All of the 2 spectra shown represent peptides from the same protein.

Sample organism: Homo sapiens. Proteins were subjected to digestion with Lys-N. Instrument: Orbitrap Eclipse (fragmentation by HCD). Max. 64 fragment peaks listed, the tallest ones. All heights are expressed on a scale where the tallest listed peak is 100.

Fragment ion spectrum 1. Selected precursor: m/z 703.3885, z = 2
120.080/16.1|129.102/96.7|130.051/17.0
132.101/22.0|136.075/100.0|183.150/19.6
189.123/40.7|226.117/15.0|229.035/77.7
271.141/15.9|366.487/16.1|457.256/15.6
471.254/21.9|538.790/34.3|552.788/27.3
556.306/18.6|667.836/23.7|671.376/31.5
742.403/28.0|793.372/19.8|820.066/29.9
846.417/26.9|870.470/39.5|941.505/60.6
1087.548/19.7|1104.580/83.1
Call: KDKGEIAQAYIGL
Probability: 99%
Also possible: nothing close
Matched peaks:
ion	m/z
imm(Y)	136.08
b(10)	1104.58
b(9)	941.51
y(2)	189.12
b(8)	870.47
b(6)	671.38
b(7)	742.40
b(10)^2	552.79
y(1)	132.10
b(9)^2	471.25
b(10)-NH3	1087.55
internal AQA	271.14
b(2)-H2O	226.12

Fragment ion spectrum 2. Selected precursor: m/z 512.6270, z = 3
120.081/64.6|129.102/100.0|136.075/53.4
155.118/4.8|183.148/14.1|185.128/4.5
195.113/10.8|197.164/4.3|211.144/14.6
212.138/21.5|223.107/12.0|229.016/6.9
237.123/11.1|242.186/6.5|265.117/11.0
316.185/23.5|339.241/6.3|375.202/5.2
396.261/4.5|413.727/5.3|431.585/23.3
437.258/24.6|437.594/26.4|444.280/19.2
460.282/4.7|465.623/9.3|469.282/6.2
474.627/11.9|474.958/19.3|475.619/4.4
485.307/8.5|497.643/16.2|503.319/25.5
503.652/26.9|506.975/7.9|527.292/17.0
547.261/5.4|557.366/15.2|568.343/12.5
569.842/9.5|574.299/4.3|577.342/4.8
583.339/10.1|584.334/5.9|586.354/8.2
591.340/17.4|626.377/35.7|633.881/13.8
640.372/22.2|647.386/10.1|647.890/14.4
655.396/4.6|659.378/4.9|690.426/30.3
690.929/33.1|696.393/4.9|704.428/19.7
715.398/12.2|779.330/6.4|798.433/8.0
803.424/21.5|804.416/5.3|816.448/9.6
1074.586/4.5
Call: KLATATETYIKPIS
Probability: 99%
Also possible: nothing close
Matched peaks:
ion	m/z
imm(Y)	136.08
y(3)	316.19
y(4)	444.28
y(5)	557.37
b(6)-H2O	568.34
b(7)	715.40
b(8)	816.45
b(5)	485.31
b(6)	586.35
b(8)-H2O	798.43
b(2)	242.19
b(12)^2	659.38
b(10)-H2O	1074.59
b(4)-H2O	396.26

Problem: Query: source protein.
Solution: Unconventional myosin-Va (MYO5A, Q9Y4I1).